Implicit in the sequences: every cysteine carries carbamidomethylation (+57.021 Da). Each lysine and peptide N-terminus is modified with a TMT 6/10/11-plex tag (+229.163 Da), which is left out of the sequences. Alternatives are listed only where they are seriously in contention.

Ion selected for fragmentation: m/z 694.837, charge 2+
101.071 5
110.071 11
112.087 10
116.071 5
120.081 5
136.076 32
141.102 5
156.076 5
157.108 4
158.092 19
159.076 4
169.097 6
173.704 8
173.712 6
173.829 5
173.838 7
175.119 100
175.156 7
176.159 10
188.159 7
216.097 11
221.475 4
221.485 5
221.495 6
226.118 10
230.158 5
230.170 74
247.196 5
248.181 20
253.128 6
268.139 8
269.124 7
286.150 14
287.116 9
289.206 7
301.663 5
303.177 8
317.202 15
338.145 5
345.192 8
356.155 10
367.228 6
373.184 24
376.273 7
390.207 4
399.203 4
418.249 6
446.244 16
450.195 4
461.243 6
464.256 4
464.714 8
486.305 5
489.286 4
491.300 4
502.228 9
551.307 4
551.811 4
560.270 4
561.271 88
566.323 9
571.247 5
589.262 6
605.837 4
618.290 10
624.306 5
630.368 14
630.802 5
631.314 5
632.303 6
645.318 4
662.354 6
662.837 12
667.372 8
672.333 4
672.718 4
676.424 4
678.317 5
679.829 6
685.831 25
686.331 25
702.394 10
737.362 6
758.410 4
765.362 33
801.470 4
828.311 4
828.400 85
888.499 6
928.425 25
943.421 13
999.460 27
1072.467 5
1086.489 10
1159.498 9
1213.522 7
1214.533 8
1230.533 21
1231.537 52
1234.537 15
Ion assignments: 175.12: y1+, 303.18: y2+, 390.21: y3+, 461.24: y4+, 624.31: y5+, 828.40: y7+, 943.42: y8+, 1072.47: y9+, 317.20: b1+, 446.24: b2+, 561.27: b3+, 618.29: b4+, 765.36: b5+, 928.43: b6+, 999.46: b7+, 1086.49: b8+, 1214.53: b9+, 157.11: y1-H2O+, 158.09: y1-NH3+, 286.15: y2-NH3+, 373.18: y3-NH3+, 289.21: a1+, 418.25: a2+, 737.36: a5+, 685.83: precursor-H2O++, 686.33: precursor-NH3++, 159.08: int(AS), 216.10: int(SQ), 450.20: int(YASQ), 101.07: immonium Q, 112.09: immonium R-NH3, 120.08: immonium F, 136.08: immonium Y, 230.17: cleaved tag
Top hit: SEDGFYASQR
Confidence: 99%
Formula: C57[13C]4H90N15[15N]O21; Calculated monoisotopic mass: 1387.6571 Da; Backbone bonds with an ion: 9 of 9; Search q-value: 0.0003; Neutral mass: 1387.659 Da; Specificity: one end was not made by the enzyme

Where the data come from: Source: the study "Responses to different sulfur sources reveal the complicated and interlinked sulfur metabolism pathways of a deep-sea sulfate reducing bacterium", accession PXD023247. In terms of species, the sample is from Oceanidesulfovibrio marinus. Recorded for this sample: run type: fraction series; strain: CS1; material: cells. The digest was prepared with trypsin. Peptides were fragmented with HCD and the spectra were recorded on Q Exactive Plus.